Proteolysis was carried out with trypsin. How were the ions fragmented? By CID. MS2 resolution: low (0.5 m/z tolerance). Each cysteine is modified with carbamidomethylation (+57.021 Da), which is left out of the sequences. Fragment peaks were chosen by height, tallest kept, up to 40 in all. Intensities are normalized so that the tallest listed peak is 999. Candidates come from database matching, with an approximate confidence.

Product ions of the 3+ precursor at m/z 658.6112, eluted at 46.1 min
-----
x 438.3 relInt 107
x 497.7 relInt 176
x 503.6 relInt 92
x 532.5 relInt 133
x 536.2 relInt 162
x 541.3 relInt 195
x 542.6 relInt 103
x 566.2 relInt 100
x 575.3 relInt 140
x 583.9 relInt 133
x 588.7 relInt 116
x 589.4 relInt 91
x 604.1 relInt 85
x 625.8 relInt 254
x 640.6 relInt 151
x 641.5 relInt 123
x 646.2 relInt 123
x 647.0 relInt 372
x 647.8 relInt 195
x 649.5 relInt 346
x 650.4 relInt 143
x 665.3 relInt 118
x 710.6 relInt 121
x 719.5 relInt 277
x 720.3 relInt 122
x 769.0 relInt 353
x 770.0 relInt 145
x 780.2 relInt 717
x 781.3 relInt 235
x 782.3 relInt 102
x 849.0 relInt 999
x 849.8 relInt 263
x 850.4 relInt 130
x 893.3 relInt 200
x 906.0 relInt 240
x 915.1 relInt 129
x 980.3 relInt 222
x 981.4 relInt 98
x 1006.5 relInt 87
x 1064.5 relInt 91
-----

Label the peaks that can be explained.
497.7: b8++, 536.2: y4, 541.3: b9++, 665.3: y5, 719.5: y12++, 769.0: y13++, 780.2: y6, 781.3: y6 iso1, 849.0: y14++, 893.3: y7, 980.3: y8, 981.4: y8 iso1

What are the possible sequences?
YNCVEKAESIDECDNK (very high, 99%)

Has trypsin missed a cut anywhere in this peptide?
1 altogether: after K6.

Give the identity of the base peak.
At m/z 849.0: y14++, corresponding to the last 14 residues (CVEKAESIDECDNK), charge 2+.

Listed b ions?
b8 and b9.

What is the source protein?
Uncharacterized protein (A0A8W8M9W7), residues 111 to 126; the same sequence is also encoded elsewhere (other genes: 1).